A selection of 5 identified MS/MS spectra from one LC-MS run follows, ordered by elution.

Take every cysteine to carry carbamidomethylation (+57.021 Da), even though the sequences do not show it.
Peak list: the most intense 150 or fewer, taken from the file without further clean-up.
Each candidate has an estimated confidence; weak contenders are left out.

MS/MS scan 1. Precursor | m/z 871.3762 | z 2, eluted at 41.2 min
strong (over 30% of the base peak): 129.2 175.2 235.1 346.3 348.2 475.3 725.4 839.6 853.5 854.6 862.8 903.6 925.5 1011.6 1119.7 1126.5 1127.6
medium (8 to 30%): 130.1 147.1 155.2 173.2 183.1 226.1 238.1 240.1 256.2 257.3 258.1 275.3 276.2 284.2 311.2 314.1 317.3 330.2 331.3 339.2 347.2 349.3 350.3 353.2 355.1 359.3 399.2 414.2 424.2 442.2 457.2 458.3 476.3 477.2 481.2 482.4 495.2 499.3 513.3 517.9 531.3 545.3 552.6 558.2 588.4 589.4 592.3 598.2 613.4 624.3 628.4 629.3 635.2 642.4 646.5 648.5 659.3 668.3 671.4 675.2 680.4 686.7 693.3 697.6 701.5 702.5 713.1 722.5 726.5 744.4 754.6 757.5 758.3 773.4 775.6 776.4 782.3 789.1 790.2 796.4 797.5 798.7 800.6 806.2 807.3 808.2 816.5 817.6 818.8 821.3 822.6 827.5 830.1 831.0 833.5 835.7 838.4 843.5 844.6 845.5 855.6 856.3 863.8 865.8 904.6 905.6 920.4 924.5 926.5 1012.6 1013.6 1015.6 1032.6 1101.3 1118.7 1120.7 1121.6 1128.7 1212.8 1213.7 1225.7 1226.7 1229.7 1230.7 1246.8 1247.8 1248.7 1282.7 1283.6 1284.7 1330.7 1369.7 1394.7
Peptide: EADGSGVDSAGAGSCFVR (0.99)
Intensity explained: 22%
Fragment matches: 853.5 = y8, 1126.5 = y11, 854.6 = y8 M+1, 1011.6 = y10, 862.8 = p-H2O²⁺, 725.4 = y6, 175.2 = y1, 924.5 = y9, 1012.6 = y10 M+1, 588.4 = a7, 1282.7 = y13, 442.2 = b5-H2O, 1225.7 = y12, 796.4 = y7, 726.5 = y6 M+1, 183.1 = b2-H2O, 499.3 = b6-H2O, 1226.7 = y12 M+1, 598.2 = b7-H2O, 173.2 = a2, 1369.7 = y14, 1283.6 = y13 M+1, 668.3 = y5

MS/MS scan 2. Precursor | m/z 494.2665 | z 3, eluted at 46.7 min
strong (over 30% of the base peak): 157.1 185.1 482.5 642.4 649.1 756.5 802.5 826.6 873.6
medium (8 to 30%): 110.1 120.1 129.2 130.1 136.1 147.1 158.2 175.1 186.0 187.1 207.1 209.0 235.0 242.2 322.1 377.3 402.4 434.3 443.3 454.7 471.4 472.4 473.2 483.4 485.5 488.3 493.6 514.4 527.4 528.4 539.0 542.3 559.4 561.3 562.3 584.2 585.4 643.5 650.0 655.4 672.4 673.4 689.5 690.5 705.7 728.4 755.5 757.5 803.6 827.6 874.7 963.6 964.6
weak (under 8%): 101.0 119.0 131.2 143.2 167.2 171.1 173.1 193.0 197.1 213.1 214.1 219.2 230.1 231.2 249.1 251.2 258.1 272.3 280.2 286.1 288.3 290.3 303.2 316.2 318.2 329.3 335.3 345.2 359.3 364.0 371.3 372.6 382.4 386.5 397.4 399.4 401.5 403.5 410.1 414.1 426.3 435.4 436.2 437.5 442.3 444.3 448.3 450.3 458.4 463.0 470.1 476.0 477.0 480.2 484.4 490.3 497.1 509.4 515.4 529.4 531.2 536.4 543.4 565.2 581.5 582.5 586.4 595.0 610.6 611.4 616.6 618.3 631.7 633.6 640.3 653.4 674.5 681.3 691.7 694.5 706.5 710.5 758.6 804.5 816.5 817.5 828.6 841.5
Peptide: ALGYLHALGICHR (0.99)
Intensity explained: 33%
Fragment matches: 157.1 = a2 or y1-H2O, 649.1 = y11²⁺, 482.5 = y8²⁺, 185.1 = b2, 826.6 = y7, 642.4 = y5, 755.5 = y6, 110.1 = Imm-H, 136.1 = Imm-Y, 827.6 = y7 M+1, 963.6 = y8, 472.4 = y3, 643.5 = y5 M+1, 242.2 = b3, 539.0 = y9²⁺, 175.1 = y1, 585.4 = y4, 655.4 = b6, 964.6 = y8 M+1, 705.7 = y12²⁺

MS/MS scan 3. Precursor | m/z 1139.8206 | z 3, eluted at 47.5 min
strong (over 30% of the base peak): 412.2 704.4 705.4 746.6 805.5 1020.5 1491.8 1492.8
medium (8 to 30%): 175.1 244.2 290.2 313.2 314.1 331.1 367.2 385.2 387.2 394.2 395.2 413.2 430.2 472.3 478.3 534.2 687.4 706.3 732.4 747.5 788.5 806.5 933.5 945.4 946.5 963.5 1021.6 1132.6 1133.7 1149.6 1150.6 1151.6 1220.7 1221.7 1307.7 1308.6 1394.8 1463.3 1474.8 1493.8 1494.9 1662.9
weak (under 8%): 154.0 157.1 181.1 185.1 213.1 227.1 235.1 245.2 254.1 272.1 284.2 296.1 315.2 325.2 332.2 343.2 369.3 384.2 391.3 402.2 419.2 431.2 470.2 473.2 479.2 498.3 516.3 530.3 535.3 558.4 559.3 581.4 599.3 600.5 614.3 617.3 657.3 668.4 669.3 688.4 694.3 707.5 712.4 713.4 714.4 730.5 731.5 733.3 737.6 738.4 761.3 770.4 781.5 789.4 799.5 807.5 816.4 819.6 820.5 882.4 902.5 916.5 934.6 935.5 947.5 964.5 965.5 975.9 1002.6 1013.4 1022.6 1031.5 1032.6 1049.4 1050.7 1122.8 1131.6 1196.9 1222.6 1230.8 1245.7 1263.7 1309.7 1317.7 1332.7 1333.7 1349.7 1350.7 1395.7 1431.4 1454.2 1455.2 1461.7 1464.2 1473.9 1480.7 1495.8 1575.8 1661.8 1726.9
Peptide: QDSVPSSDM[Oxidation]PTSTETLSM[Oxidation]PSSAESQTPESTDR (0.99)
Intensity explained: 56%
Fragment matches: 704.4 = y6, 1491.8 = y14, 1492.8 = y14 M+1, 1020.5 = y9, 412.2 = b4-H2O, 746.6 = y14²⁺, 805.5 = y7, 705.4 = y6 M+1, 1149.6 = y10, 313.2 = b3-H2O, 430.2 = b4, 331.1 = b3, 244.2 = b2, 1021.6 = y9 M+1, 175.1 = y1, 1307.7 = y12, 806.5 = y7 M+1, 1308.6 = y12 M+1, 478.3 = y4, 933.5 = y8, 1220.7 = y11, 1132.6 = y10-NH3, 963.5 = b9, 413.2 = b4-H2O M+1, 1221.7 = y11 M+1, 1474.8 = y14-NH3, 788.5 = y7-NH3 or a8, 687.4 = y6-NH3, 1394.8 = y13, 946.5 = b9-NH3, 1133.7 = y10-NH3 M+1, 945.4 = b9-H2O, 290.2 = y2, 964.5 = b9 M+1, 1395.7 = y13 M+1, 479.2 = y4 M+1, 431.2 = b4 M+1, 391.3 = y3, 934.6 = y8 M+1, 947.5 = b9-NH3 M+1, 688.4 = y6-NH3 M+1, 614.3 = b6, 157.1 = y1-H2O, 816.4 = b8, 1349.7 = b13, 916.5 = y8-NH3

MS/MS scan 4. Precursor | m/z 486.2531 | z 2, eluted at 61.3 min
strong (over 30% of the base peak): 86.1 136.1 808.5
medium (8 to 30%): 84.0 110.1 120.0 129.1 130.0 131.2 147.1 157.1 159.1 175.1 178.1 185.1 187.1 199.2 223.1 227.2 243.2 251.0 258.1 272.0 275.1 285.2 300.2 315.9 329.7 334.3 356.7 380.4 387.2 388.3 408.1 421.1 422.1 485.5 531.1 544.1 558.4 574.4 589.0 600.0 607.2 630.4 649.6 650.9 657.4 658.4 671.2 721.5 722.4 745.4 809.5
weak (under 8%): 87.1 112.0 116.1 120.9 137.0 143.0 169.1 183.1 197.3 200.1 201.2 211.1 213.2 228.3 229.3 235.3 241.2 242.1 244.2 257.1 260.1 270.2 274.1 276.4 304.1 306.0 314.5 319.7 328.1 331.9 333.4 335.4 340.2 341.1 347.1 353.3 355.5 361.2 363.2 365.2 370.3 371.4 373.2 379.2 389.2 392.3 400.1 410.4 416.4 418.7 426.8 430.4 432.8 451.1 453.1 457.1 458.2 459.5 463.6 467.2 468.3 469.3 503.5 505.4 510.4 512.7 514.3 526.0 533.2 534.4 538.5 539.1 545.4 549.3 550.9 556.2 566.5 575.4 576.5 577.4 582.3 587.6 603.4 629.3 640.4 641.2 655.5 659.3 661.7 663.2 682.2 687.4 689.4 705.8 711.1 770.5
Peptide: YSFWLQK (0.99)
Intensity explained: 22%
Fragment matches: 86.1 = Imm-L/I, 808.5 = y6, 223.1 = a2, 129.1 = y1-H2O, 120.0 = Imm-F, 388.3 = y3, 251.0 = b2, 258.1 = y2-NH3, 159.1 = Imm-W, 721.5 = y5, 275.1 = y2, 147.1 = y1, 809.5 = y6 M+1, 574.4 = y4, 389.2 = y3 M+1

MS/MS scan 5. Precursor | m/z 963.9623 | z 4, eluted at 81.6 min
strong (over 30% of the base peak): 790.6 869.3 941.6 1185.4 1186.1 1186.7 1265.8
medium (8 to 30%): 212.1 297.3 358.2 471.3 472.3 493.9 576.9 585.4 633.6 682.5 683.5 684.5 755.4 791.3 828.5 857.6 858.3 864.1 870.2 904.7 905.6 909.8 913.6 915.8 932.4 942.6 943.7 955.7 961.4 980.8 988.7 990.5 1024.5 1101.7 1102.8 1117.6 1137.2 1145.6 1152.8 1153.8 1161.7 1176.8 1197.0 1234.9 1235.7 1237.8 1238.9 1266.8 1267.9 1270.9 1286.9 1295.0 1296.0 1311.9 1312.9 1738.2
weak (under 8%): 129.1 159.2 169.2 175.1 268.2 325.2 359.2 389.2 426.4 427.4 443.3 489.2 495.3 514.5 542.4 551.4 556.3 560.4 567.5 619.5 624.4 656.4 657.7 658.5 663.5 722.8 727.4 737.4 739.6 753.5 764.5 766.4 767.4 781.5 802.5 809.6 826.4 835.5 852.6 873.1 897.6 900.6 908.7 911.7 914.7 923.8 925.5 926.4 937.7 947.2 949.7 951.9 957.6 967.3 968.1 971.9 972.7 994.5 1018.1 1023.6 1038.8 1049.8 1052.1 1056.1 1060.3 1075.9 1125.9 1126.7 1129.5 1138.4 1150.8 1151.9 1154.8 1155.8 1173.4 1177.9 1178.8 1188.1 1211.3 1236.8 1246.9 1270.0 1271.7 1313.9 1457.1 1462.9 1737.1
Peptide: EM[Oxidation]VLAPSLEEQAAVPPAQPAYETVYGDEEDRIYR (0.90)
Intensity explained: 18%
Fragment matches: 1185.4 = y20²⁺, 790.6 = y20³⁺, 904.7 = y14²⁺, 913.6 = y24³⁺, 1152.8 = y9, 1234.9 = y21²⁺, 857.6 = b8, 1153.8 = y9 M+1, 471.3 = b4-H2O, 576.9 = y9²⁺, 358.2 = b3-H2O, 493.9 = b9²⁺, 560.4 = b5, 175.1 = y1, 489.2 = b4, 1023.6 = b20²⁺

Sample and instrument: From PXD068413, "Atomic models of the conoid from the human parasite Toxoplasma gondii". The sample comes from Toxoplasma gondii. Isolated conoid preparation run on 12% Bis-Tris SDS-PAGE, lanes cut into three sections and pooled, in-gel trypsin digestion; 2 h gradient on C18 CSH nanocolumn, Orbitrap Eclipse OT-IT-HCD. Digestion enzyme: trypsin. Mass spectrometer: Orbitrap Eclipse. Fragment m/z values are accurate only to about 0.5.